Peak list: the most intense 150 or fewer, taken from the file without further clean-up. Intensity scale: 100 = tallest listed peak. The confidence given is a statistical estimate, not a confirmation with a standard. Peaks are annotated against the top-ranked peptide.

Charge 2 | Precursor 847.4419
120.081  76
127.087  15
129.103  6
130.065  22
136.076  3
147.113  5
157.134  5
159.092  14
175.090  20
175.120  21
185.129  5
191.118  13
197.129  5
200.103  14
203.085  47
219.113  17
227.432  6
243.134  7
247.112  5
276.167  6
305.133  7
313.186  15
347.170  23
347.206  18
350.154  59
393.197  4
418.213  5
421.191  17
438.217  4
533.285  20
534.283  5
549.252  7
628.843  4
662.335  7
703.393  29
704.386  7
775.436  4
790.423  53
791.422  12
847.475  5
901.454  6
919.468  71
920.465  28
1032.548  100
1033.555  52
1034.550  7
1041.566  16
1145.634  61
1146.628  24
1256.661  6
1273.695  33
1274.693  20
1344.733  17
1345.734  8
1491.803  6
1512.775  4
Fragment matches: 120.081 Imm-F, 159.092 Imm-W, 175.090 a2, 175.120 y1, 191.118 int. FA-28, 200.103 int. AQ, 203.085 b2, 219.113 int. FA, 243.134 int. LE, 276.167 y2, 313.186 int. AQL, 347.170 int. FAQ, 347.206 y3, 350.154 b3, 393.197 a4, 421.191 b4, 533.285 y4, 549.252 b5, 628.843 y11-17^2, 662.335 b6, 703.393 y6, 790.423 y7, 791.422 y7 isotope, 901.454 y8-18, 919.468 y8, 920.465 y8 isotope, 1032.548 y9, 1033.555 y9 isotope, 1034.550 y9 2nd isotope, 1145.634 y10, 1146.628 y10 isotope, 1256.661 y11-17, 1273.695 y11, 1274.693 y11 isotope, 1344.733 y12, 1345.734 y12 isotope, 1491.803 y13
Best hit: AMFAQLLESGLWATR
Conf.: confident
PTMs: none
Elemental formula: C77H120N20O21S
Theoretical neutral mass: 1692.8658 Da
Precursor mass error: +2.1 ppm
Intensity explained: 88%
Backbone bonds with an ion: 12 of 14
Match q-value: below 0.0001
From protein: Cobaltochelatase CobN subunit (Pden_2532, A1B525)
Species: Paracoccus denitrificans
Order not fixed by the main ion series: A1-M2, G10-L11

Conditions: The sample under study is from Paracoccus denitrificans PD1222. Conditions of this sample: strain: PD1222; material: cells; time: mid-exponential phase; extract: SDS lysate, tryptic peptides (SP3). Peptides were produced with trypsin as the protease. MS used: Q Exactive.